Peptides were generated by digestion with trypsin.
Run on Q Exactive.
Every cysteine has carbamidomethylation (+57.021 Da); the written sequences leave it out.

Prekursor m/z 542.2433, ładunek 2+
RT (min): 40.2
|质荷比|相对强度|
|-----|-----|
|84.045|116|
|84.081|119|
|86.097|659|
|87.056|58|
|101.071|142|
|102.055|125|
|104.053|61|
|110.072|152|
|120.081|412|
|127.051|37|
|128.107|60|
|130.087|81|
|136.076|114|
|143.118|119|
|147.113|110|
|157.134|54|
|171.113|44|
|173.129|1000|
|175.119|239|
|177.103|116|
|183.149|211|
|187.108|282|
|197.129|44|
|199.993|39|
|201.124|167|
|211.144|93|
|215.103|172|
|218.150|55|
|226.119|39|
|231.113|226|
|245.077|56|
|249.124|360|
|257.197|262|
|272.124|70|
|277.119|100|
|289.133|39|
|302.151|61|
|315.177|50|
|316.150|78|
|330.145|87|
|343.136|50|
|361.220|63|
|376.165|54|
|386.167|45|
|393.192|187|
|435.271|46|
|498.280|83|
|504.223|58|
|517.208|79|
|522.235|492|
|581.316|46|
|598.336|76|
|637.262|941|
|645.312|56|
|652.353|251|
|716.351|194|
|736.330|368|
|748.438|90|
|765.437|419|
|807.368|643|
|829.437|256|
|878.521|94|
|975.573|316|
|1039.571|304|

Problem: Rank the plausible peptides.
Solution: EFAVDESMR, 0.99

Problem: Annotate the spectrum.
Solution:
m/z 84.045: E-H2O immonium
m/z 102.055: a1
m/z 104.053: M immonium
m/z 120.081: F immonium
m/z 175.119: y1
m/z 249.124: a2
m/z 277.119: b2
m/z 289.133: y2-NH3
m/z 330.145: b3-H2O
m/z 376.165: y3-NH3
m/z 393.192: y3
m/z 504.223: y4-H2O
m/z 522.235: y4
m/z 637.262: y5
m/z 736.330: y6
m/z 807.368: y7

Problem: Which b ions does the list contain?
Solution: b2.

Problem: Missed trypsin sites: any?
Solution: It has none.

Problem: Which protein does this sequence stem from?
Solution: Beta-galactosidase (lacZ, A0A0B7GXG2, Treponema phagedenis), residues 63 to 71.

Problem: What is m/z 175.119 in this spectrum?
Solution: The peak at m/z 175.119 is assigned to y1, which represents the last residue (R), charge 1+.